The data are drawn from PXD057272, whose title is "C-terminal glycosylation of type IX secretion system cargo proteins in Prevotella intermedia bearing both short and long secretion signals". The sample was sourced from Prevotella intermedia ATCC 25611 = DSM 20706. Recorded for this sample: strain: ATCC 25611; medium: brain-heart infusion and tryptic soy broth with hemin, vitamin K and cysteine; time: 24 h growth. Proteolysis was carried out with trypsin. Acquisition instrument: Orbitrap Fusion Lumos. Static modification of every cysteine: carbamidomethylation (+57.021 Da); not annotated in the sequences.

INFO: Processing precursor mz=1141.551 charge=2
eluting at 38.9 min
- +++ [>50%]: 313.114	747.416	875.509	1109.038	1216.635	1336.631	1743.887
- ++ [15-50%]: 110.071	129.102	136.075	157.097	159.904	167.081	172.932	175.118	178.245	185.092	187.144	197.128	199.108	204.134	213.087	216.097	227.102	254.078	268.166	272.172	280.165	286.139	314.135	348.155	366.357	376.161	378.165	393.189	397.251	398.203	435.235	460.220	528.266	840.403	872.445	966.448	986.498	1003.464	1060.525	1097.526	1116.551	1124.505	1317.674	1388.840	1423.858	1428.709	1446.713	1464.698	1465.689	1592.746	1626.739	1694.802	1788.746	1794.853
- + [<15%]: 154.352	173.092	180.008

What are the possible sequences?
ITATTTTQQGYLYQNYYPR (fairly confident, 90%)

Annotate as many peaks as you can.
y1 175.118 | y2 272.172 | y3 435.235 | y6 840.403 | y7 1003.464 | y8 1116.551 | y10 1336.631 | y11 1464.698 | y12 1592.746 | y14 1794.853 | b2-H2O 197.128 | b3-H2O 268.166 | a2 187.144 | Y immonium 136.075 | y11 M+1 1465.689

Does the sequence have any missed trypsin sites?
None were missed.

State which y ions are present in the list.
y1, y2, y3, y6, y7, y8, y10, y11, y12 and y14.

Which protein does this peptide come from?
Peptidase (CTM53_04580, A0AAJ3RTP4), residues 178 to 196; the same sequence is also encoded elsewhere (other genes: 13).

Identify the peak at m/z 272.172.
m/z 272.172, ion y2, the last 2 residues (PR), charge 1+.